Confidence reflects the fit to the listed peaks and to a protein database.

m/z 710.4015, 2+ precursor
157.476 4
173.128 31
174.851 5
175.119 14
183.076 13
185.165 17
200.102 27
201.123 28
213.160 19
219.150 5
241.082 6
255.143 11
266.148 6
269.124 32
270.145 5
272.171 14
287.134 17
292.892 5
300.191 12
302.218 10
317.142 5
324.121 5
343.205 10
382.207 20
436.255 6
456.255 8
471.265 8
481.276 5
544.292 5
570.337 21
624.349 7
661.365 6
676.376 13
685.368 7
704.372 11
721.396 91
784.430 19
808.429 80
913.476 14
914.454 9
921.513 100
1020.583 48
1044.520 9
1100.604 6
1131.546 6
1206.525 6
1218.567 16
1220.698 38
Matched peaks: 175.119 is y1; 272.171 is y2; 456.255 is y4; 624.349 is y6; 721.396 is y7; 808.429 is y8; 921.513 is y9; 1020.583 is y10; 1220.698 is y12; 200.102 is b2; 287.134 is b3; 255.143 is y2-NH3; 704.372 is y7-NH3; 183.076 is b2-NH3; 269.124 is b3-H2O; 382.207 is b4-H2O; 481.276 is b5-H2O; 173.128 is int SL-CO; 185.165 is int LV-CO; 201.123 is int SL; 213.160 is int LV; 266.148 is int PPA; 300.191 is int SLV
Suggested sequence: AQSLVISPPAPSPR 0.99
Chemical formula: C63H106N18O19; Mass error: +0.2 ppm; Bonds covered: 10 of 13; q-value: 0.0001; Protein match: Proliferation marker protein Ki-67 (MKI67, P46013); Taxon: Homo sapiens; Observed mass: 1418.788 Da

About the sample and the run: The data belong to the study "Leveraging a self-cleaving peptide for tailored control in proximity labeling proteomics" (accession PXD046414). Species of origin: Homo sapiens. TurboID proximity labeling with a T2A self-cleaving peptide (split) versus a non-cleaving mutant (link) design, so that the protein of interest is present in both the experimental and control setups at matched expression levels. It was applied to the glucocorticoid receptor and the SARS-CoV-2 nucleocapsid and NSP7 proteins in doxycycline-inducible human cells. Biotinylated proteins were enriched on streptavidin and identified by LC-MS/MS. Experimental condition: material: cells; extract: streptavidin pull-down of biotinylated proteins. Enzymatic digestion was performed using trypsin. Data acquired on Q Exactive HF. Fragment peaks have been charge-reduced to 1+ wherever their charge could be determined.